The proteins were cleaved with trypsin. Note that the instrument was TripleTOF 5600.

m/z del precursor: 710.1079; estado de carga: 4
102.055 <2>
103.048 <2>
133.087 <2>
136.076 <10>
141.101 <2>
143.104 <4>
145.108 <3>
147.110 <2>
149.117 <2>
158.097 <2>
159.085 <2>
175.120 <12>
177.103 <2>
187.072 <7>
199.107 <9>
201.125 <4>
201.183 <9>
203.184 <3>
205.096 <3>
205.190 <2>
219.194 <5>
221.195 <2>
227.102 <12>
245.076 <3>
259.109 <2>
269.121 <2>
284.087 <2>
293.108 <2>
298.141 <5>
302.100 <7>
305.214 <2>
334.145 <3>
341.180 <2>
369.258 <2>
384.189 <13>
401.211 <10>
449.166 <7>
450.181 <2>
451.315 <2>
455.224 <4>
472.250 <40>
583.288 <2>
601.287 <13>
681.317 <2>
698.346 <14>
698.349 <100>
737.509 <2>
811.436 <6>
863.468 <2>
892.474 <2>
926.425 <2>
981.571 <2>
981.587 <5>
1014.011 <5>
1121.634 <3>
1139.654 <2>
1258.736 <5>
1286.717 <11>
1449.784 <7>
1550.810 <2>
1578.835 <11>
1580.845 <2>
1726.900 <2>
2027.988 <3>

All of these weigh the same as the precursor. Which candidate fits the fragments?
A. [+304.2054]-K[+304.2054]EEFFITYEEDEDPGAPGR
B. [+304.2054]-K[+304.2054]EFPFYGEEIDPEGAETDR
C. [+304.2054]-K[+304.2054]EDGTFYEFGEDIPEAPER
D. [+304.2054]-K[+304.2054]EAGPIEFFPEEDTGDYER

C, that is, [+304.2054]-K[+304.2054]EDGTFYEFGEDIPEAPER. Counting the matched b and y ions gives 3 for A, 3 for B, 15 for C and 3 for D.

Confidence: high
Identified fragments: 472.250: y4, 698.346: y6, 384.189: y3-NH3, 601.287: y5, 175.120: y1, 227.102: internal PE, 1578.835: b8, 1286.717: b6, 401.211: y3, 136.076: immonium Y, 199.107: internal PE-CO, 187.072: internal GE, 449.166: internal FGED, 302.100: internal EDG, 1449.784: b7, 811.436: y7, 981.587: b3, 1014.011: b12 2+, 298.141: internal PEA, 455.224: y4-NH3, 205.096: internal FG, 245.076: internal ED, 1121.634: b5-H2O, 1139.654: b5, 681.317: y6-NH3, 102.055: immonium E, 305.214: whole tag, 583.288: y5-H2O, 737.509: b1, 369.258: b1 2+, 284.087: internal EDG-H2O, 863.468: b9 2+, 177.103: internal FG-CO